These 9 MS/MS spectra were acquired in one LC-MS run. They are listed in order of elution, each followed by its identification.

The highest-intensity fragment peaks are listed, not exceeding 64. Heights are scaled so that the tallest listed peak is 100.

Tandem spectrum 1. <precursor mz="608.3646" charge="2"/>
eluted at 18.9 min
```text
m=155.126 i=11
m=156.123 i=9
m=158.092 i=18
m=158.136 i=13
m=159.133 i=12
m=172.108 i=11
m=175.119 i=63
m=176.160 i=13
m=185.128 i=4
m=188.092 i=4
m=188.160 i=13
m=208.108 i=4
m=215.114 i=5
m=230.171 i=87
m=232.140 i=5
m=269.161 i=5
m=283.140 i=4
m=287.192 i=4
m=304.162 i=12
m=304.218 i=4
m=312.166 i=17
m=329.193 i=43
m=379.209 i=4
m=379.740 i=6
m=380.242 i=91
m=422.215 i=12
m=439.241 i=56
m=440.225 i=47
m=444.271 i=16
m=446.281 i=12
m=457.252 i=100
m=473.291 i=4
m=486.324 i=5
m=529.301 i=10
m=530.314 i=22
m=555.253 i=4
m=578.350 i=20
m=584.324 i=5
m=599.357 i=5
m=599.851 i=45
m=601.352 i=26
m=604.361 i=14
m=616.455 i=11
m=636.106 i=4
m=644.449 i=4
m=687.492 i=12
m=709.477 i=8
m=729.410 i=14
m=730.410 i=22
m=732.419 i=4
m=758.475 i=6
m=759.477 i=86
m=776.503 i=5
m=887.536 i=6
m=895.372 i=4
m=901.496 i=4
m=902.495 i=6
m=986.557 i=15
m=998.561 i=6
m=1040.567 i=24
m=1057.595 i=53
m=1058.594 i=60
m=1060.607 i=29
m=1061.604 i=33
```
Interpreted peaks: 457.252 (y4) | 230.171 (tag ion) | 759.477 (b3) | 175.119 (y1) | 439.241 (y4-H2O) | 440.225 (y4-NH3) | 599.851 (prec-NH3++) | 329.193 (y3) | 601.352 (K[+229.1629]DQ internal) | 158.092 (y1-NH3) | 312.166 (y3-NH3) | 444.271 (b4++) | 616.455 (a2) | 887.536 (b4) | 599.357 (prec-H2O++) | 215.114 (y2-NH3) | 232.140 (y2) | 644.449 (b2) | 555.253 (y5-NH3) | 287.192 (b1) | 283.140 (QPG internal)
Peptide: [+229.1629]-GK[+229.1629]DQPGR
Match confidence: firm
Chemical formula: C46[13C]8H92N14[15N]2O15
Precursor mass error: +0.8 ppm
Protein match: Formimidoyltransferase-cyclodeaminase (Ftcd, Q91XD4)
Protein positions: 209-215
Residues the ladder does not order: none

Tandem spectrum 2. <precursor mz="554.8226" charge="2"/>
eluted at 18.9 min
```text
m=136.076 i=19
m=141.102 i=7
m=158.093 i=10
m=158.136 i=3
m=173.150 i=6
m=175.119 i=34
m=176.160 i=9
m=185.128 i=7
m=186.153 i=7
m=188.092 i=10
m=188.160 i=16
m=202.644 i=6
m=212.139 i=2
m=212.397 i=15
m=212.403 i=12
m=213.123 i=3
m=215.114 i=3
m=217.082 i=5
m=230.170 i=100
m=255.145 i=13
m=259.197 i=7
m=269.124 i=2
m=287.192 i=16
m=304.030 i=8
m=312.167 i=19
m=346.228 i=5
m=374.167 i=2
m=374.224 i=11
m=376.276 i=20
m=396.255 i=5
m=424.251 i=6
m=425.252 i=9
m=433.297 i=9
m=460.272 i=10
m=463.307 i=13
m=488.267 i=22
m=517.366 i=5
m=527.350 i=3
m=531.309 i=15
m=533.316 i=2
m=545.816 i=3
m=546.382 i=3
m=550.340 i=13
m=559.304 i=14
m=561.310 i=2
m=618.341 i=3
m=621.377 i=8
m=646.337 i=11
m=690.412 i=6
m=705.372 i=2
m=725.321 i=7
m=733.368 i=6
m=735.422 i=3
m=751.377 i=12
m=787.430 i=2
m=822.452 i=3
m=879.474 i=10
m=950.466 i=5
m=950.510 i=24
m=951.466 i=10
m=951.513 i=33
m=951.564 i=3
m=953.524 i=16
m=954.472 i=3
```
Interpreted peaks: 230.170 (tag ion) | 488.267 (b3) | 376.276 (y1) | 287.192 (b1) | 531.309 (a4) | 559.304 (b4) | 463.307 (y2) | 550.340 (y3) | 374.224 (b2) | 646.337 (b5) | 460.272 (a3) | 621.377 (y4) | 259.197 (a1) | 733.368 (b6) | 346.228 (a2) | 735.422 (y5) | 545.816 (prec-H2O++) | 618.341 (a5) | 822.452 (y6) | 705.372 (a6) | 533.316 (y3-NH3)
Peptide: [+229.1629]-GSNASSK[+229.1629]
Match confidence: firm
Chemical formula: C40[13C]8H83N11[15N]2O16
Precursor mass error: +1.5 ppm
Protein match: Peroxisomal 2,4-dienoyl-CoA reductase [(3E)-enoyl-CoA-producing] (Decr2, Q9WV68)
Protein positions: 222-228
Residues the ladder does not order: none

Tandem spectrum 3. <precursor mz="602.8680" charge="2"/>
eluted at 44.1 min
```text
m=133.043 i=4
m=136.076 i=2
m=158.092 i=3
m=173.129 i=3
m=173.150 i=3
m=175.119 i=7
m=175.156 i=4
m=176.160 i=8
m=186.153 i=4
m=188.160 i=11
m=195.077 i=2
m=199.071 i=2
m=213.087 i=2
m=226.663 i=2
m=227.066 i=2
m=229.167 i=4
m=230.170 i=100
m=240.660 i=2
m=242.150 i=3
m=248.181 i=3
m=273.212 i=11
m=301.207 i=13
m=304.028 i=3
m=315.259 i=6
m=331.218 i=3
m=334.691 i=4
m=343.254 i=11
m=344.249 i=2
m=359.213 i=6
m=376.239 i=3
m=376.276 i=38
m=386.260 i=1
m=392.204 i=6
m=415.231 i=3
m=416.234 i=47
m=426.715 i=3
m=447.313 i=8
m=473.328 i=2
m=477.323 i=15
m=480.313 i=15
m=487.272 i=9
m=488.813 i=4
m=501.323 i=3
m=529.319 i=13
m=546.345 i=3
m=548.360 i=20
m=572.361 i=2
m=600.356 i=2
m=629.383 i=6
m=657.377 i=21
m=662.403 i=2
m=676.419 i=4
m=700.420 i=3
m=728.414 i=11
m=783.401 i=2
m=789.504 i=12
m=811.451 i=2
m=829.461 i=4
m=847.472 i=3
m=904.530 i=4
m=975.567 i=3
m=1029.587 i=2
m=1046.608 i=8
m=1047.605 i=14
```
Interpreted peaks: 230.170 (tag ion) | 416.234 (b2) | 376.276 (y1) | 657.377 (b4) | 548.360 (y3) | 477.323 (y2) | 529.319 (b3) | 301.207 (b1) | 789.504 (y5) | 273.212 (a1) | 728.414 (b5) | 629.383 (a4) | 904.530 (y6) | 829.461 (b6) | 676.419 (y4) | 700.420 (a5) | 242.150 (LQ internal) | 501.323 (a3) | 811.451 (b6-H2O)
Peptide: [+229.1629]-ADLQATK[+229.1629]
Match confidence: firm
Chemical formula: C47[13C]8H95N11[15N]2O16
Precursor mass error: -1.2 ppm
Protein match: C-type lectin domain family 4 member F (Clec4f, P70194)
Protein positions: 369-375
Residues the ladder does not order: none

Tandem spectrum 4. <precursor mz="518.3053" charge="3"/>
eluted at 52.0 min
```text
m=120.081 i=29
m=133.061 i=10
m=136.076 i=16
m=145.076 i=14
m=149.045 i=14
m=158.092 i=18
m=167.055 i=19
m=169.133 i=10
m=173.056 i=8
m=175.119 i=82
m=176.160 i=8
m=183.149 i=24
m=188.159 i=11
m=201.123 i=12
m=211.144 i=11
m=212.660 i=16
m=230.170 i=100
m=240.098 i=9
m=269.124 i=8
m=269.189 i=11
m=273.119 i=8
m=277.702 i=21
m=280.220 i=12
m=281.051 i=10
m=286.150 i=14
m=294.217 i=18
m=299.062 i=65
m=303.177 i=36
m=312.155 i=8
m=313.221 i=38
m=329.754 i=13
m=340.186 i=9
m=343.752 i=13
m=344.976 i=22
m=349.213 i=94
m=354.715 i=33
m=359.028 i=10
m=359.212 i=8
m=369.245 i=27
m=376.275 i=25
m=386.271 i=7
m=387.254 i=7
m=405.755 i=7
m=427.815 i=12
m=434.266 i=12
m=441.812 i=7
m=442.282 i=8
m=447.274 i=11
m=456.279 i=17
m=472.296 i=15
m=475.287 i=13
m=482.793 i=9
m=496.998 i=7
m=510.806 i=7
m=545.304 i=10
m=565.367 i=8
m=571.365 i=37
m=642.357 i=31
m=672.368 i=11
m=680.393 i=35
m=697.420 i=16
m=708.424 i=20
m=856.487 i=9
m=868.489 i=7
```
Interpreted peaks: 230.170 (tag ion) | 349.213 (b4++) | 175.119 (y1) | 303.177 (y2) | 680.393 (b4-NH3) | 642.357 (y5) | 158.092 (y1-NH3) | 456.279 (b6++) | 697.420 (b4) | 286.150 (y2-NH3) | 447.274 (b6-H2O++) | 545.304 (y4) | 856.487 (y7) | 340.186 (PLE internal) | 312.155 (PVD internal) | 565.367 (b3-NH3) | 405.755 (b5++) | 386.271 (b1)
Peptide: [+229.1629]-RPVDITPLEQR
Match confidence: firm
Chemical formula: C65[13C]4H118N19[15N]O20
Precursor mass error: +0.3 ppm
Protein match: Coiled-coil domain-containing protein 90B, mitochondrial (Ccdc90b, Q8C3X2)
Protein positions: 47-57
Residues the ladder does not order: P2-D4, L8-E9

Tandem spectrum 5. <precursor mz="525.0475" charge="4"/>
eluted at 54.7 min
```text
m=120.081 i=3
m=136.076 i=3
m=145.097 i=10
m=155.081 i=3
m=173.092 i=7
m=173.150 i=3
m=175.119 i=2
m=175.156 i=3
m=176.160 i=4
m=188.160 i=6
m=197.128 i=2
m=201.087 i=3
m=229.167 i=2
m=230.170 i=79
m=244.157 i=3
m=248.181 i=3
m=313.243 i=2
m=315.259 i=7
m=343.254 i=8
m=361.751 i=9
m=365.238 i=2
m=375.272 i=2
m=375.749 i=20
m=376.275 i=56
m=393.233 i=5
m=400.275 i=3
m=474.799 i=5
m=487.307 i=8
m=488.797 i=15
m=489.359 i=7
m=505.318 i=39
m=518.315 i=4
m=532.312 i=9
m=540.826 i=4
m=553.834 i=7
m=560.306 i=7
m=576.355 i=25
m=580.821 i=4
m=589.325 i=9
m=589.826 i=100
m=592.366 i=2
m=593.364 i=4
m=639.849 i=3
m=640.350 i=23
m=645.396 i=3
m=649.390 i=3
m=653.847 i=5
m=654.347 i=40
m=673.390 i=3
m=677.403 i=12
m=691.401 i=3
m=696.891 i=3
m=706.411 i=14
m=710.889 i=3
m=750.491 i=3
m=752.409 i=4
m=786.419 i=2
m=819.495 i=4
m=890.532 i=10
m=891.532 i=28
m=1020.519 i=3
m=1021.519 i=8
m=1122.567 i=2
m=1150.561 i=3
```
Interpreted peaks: 589.826 (b6++) | 230.170 (tag ion) | 376.275 (y1) | 654.347 (b7++) | 505.318 (y2) | 576.355 (y3) | 375.749 (b2++) | 488.797 (b4++) | 677.403 (y4) | 145.097 (TA-CO internal) | 532.312 (b5++) | 487.307 (y2-H2O) | 173.092 (TA internal) | 393.233 (b1) | 752.409 (b9-H2O++) | 580.821 (b6-H2O++) | 244.157 (y2-H2O++) | 750.491 (b2) | 136.076 (immonium Y) | 710.889 (b8++) | 201.087 (AE internal) | 155.081 (TA-H2O internal) | 365.238 (a1)
Peptide: [+229.1629]-YK[+229.1629]PESDELTAEK[+229.1629]
Match confidence: firm
Chemical formula: C85[13C]12H156N17[15N]3O30
Precursor mass error: -0.0 ppm
Protein match: Protein disulfide-isomerase (P4hb, P09103)
Protein positions: 329-340
Residues the ladder does not order: P3-E4

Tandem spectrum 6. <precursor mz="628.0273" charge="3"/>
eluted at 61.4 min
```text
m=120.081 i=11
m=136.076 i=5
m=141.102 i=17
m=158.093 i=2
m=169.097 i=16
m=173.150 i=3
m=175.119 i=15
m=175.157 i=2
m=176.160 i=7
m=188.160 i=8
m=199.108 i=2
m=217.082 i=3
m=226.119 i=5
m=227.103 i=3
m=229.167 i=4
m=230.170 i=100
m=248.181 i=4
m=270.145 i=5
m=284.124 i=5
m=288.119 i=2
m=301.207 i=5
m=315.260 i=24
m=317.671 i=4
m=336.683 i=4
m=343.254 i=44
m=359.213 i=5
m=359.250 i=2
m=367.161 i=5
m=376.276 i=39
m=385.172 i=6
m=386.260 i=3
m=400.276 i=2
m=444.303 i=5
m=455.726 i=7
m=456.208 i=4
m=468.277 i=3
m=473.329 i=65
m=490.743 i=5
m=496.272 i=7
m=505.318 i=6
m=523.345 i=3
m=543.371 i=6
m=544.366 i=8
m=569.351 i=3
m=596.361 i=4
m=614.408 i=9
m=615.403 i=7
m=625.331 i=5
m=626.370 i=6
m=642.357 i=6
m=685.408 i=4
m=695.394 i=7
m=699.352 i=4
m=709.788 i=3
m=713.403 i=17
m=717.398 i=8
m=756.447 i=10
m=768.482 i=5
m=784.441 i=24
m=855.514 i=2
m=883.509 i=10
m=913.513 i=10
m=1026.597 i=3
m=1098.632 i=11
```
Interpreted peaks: 230.170 (tag ion) | 473.329 (y2) | 343.254 (b1) | 376.276 (y1) | 784.441 (b6) | 315.260 (a1) | 141.102 (PA-CO internal) | 713.403 (b5) | 169.097 (PA internal) | 1098.632 (y9) | 883.509 (b7) | 756.447 (a6) | 544.366 (y3) | 695.394 (b5-H2O) | 615.403 (y4) | 385.172 (PATD internal) | 626.370 (b4) | 284.124 (PEG internal) | 270.145 (PAT internal) | 456.208 (PATDA internal) | 685.408 (a5) | 217.082 (TD internal) | 569.351 (b3) | 227.103 (PE internal) | 855.514 (a7) | 199.108 (PE-CO internal) | 288.119 (ATD internal) | 359.250 (y1-NH3)
Peptide: [+229.1629]-IPEGSAVPATDAAPK[+229.1629]
Match confidence: firm
Chemical formula: C78[13C]8H142N18[15N]2O26
Precursor mass error: -0.7 ppm
Protein match: Septin-9 (Septin9, Q80UG5)
Protein positions: 173-187
Residues the ladder does not order: P2-E3, P8-D11

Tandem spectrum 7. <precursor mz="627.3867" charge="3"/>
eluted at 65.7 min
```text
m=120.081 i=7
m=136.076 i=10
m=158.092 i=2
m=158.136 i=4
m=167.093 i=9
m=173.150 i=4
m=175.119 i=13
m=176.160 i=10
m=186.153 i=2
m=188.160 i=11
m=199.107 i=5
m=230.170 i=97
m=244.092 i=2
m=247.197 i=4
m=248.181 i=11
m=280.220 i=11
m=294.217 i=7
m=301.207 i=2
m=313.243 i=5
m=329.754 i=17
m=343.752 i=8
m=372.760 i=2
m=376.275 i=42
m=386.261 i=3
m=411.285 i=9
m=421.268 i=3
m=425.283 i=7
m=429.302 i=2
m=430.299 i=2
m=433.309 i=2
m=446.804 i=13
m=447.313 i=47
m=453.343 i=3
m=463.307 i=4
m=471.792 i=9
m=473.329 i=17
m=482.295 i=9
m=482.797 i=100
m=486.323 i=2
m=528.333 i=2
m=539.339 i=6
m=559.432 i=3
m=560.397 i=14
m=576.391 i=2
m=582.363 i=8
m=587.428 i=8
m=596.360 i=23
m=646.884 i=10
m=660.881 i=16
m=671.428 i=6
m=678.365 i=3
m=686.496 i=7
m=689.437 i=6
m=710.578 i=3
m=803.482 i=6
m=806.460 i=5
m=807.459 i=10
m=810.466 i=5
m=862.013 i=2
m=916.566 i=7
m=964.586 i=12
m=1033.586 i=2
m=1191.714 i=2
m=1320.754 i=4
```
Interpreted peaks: 482.797 (b4++) | 230.170 (tag ion) | 447.313 (y2) | 376.275 (y1) | 596.360 (b6++) | 660.881 (b7++) | 560.397 (y3) | 964.586 (b4) | 136.076 (immonium Y) | 343.752 (b2++) | 587.428 (b1) | 294.217 (b1++) | 425.283 (b3++) | 916.566 (y6) | 686.496 (b2) | 803.482 (y5) | 539.339 (b5++) | 689.437 (y4) | 671.428 (y4-H2O) | 1320.754 (b7) | 559.432 (a1) | 244.092 (NE internal) | 1191.714 (b6) | 429.302 (y2-H2O)
Peptide: [+229.1629]-K[+229.1629]VYDLNEIAK[+229.1629]
Match confidence: firm
Chemical formula: C78[13C]12H149N16[15N]3O23
Precursor mass error: -0.2 ppm
Residues the ladder does not order: none

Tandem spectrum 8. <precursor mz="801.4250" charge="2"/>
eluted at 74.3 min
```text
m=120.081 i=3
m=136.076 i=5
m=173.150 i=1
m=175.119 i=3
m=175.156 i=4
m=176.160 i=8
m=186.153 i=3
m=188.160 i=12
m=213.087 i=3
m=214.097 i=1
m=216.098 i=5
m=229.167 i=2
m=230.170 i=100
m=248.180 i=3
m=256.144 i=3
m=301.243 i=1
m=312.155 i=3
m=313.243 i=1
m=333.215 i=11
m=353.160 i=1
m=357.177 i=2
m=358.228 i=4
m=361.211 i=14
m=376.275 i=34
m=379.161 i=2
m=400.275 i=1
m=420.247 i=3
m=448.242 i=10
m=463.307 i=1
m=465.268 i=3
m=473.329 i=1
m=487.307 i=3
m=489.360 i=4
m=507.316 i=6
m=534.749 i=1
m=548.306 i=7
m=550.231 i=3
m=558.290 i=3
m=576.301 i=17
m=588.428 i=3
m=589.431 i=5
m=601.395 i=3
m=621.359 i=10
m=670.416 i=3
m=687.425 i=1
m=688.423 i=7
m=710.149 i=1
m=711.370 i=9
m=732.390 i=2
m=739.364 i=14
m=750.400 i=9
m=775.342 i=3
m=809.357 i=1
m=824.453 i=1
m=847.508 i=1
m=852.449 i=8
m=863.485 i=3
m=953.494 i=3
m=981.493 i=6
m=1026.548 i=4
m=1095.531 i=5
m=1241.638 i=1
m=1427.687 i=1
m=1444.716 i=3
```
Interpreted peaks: 230.170 (tag ion) | 376.275 (y1) | 576.301 (b3) | 739.364 (b4) | 361.211 (b1) | 333.215 (a1) | 621.359 (y3) | 448.242 (b2) | 750.400 (y4) | 711.370 (a4) | 852.449 (b5) | 548.306 (a3) | 981.493 (b6) | 507.316 (y2) | 136.076 (immonium Y) | 1095.531 (b7) | 216.098 (SQ internal) | 1026.548 (y6) | 863.485 (y5) | 558.290 (b3-H2O) | 420.247 (a2) | 953.494 (a6) | 379.161 (SQY internal) | 732.390 (y4-H2O) | 357.177 (LEN internal) | 1241.638 (y8) | 824.453 (a5)
Peptide: [+229.1629]-MSQYLENMK[+229.1629]
Match confidence: firm
Chemical formula: C64[13C]8H118N14[15N]2O20S2
Precursor mass error: -0.3 ppm
Protein match: NADH-cytochrome b5 reductase 3 (Cyb5r3, Q9DCN2)
Protein positions: 127-135
Residues the ladder does not order: none

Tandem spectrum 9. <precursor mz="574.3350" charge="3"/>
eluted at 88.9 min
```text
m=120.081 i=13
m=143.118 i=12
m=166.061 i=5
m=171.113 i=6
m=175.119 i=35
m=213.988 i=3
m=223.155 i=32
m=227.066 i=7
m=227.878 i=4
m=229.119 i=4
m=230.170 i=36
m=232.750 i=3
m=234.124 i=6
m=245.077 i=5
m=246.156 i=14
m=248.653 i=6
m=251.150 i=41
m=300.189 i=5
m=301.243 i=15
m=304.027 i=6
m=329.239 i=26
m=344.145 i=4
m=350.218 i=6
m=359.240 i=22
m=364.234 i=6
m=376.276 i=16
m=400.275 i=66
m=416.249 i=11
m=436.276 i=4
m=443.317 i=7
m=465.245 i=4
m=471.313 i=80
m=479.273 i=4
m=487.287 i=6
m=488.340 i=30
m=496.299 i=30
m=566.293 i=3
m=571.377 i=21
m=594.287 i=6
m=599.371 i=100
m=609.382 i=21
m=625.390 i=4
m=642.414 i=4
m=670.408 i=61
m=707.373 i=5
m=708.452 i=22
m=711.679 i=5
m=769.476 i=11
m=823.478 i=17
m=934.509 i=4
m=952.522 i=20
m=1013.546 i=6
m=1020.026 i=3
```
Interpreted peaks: 599.371 (b4) | 471.313 (b3) | 400.275 (b2) | 670.408 (b5) | 251.150 (LH internal) | 230.170 (tag ion) | 175.119 (y1) | 223.155 (LH-CO internal) | 496.299 (y4) | 329.239 (b1) | 708.452 (y6) | 359.240 (y3) | 571.377 (a4) | 609.382 (y5) | 952.522 (y8) | 823.478 (y7) | 301.243 (a1) | 246.156 (y2) | 143.118 (AV-CO internal) | 769.476 (b6) | 227.066 (ED-H2O internal) | 443.317 (a3) | 1013.546 (b8) | 248.653 (y4++) | 364.234 (LHI internal) | 171.113 (AV internal) | 350.218 (VLH internal) | 245.077 (ED internal) | 934.509 (y8-H2O) | 642.414 (a5) | 465.245 (DVLH internal) | 479.273 (y4-NH3) | 344.145 (VED internal) | 229.119 (VE internal)
Peptide: [+229.1629]-VAAQAVEDVLHIAR
Match confidence: firm
Chemical formula: C73[13C]4H130N21[15N]O22
Precursor mass error: -0.2 ppm
Protein match: NAD kinase 2, mitochondrial (Nadk2, Q8C5H8)
Protein positions: 336-349
Residues the ladder does not order: none

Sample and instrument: Material from Mus musculus was analysed. Mice were colonized from birth with the minimal microbiota Oligo-MM with or without Extibacter muris and fed a low-fat or high-fat diet for eight weeks. Liver proteomes were measured by TMT-labelled untargeted proteomics to assess the effect of E. muris colonization. Sample details: material: liver. The enzyme used for digestion was trypsin. The mass spectrometer used for acquisition was Q Exactive HF.